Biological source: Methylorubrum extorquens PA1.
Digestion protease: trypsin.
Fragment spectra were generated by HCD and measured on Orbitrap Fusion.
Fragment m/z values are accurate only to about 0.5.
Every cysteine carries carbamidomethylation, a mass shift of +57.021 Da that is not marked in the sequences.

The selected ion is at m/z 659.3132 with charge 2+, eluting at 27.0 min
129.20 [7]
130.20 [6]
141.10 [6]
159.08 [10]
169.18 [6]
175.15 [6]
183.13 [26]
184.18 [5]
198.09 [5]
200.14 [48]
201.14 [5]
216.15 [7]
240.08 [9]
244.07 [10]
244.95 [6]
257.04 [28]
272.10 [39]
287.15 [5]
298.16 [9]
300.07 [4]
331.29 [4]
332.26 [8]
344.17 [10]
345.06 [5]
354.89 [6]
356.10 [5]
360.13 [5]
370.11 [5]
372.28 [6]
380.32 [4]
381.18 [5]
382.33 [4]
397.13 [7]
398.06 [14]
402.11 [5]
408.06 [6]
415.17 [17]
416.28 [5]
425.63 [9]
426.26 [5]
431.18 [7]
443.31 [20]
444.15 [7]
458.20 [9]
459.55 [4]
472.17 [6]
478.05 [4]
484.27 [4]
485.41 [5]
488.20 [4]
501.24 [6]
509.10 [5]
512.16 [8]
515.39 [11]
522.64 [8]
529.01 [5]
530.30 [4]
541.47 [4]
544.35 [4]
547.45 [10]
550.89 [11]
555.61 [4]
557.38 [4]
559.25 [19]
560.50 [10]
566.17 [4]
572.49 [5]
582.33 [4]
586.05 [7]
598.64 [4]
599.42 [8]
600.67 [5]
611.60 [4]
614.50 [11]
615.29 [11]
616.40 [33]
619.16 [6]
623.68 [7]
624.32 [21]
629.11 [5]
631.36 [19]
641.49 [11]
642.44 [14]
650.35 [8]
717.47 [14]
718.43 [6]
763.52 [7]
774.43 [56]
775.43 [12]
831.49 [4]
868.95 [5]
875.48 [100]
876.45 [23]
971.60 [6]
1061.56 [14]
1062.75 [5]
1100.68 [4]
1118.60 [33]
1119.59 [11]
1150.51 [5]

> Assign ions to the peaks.
175.15 = y1, 272.10 = y2, 458.20 = y4, 559.25 = y5, 717.47 = y7, 774.43 = y8, 875.48 = y9, 1061.56 = y10, 1118.60 = y11, 200.14 = b2, 257.04 = b3, 443.31 = b4, 544.35 = b5, 642.44 = y6-H2O, 550.89 = y11-H2O(2+), 183.13 = b2-NH3, 240.08 = b3-NH3, 426.26 = b4-NH3, 415.17 = a4, 159.08 = imm(W), 444.15 = b4 isotope, 718.43 = y7 isotope, 775.43 = y8 isotope, 876.45 = y9 isotope, 1062.75 = y10 isotope, 1119.59 = y11 isotope

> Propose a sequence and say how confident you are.
AQGWTGGTTGEPR
Probability: 99%
Runners-up: nothing close

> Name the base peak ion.
Ion: y9. m/z: 875.48. Corresponds to the last 9 residues (TGGTTGEPR), charge 1+.

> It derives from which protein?
General stress protein 17M-like domain-containing protein (KEC54_04070, A0AAX3WH18), residues 189 to 201.

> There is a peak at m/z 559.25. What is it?
The signal at m/z 559.25 corresponds to y5, namely the last 5 residues (TGEPR), charge 1+.

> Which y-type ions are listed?
y1, y2, y4, y5, y7, y8, y9, y10 and y11.